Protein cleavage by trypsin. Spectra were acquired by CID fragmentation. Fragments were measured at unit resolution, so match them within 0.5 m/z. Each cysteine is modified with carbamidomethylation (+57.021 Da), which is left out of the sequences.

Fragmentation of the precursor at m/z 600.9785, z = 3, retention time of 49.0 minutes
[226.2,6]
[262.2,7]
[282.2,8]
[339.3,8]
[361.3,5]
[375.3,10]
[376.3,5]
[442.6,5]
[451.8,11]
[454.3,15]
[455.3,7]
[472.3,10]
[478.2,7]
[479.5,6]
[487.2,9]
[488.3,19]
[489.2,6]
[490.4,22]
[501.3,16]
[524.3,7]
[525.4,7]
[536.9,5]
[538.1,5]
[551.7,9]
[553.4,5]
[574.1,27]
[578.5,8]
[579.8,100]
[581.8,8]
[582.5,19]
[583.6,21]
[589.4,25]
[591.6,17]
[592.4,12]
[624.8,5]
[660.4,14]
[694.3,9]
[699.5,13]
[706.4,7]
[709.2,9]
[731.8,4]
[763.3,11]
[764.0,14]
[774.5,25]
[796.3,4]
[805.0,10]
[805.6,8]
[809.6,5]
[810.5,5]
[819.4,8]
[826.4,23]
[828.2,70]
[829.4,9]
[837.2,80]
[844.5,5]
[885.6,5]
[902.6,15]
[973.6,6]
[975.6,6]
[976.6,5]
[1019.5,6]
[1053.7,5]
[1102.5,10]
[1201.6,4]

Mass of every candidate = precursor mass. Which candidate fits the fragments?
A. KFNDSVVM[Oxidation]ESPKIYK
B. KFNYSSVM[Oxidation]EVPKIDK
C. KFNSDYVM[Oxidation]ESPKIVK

Select B (KFNYSSVM[Oxidation]EVPKIDK). b and y ions matched: 6 for A, 19 for B and 7 for C.

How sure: confident
Peak assignments: 262.2 y2, 375.3 y3, 478.2 b8-H2O++, 487.2 b8++, 488.3 y8++, 538.1 y9++, 551.7 b9++, 553.4 b4, 581.8 y10++, 582.5 y5-H2O, 624.8 y11++, 699.5 y6, 706.4 y12++, 763.3 y13++, 826.4 b7, 828.2 b14++, 837.2 y14++, 973.6 b8, 975.6 y8, 976.6 y8 isotope, 1102.5 b9, 1201.6 b10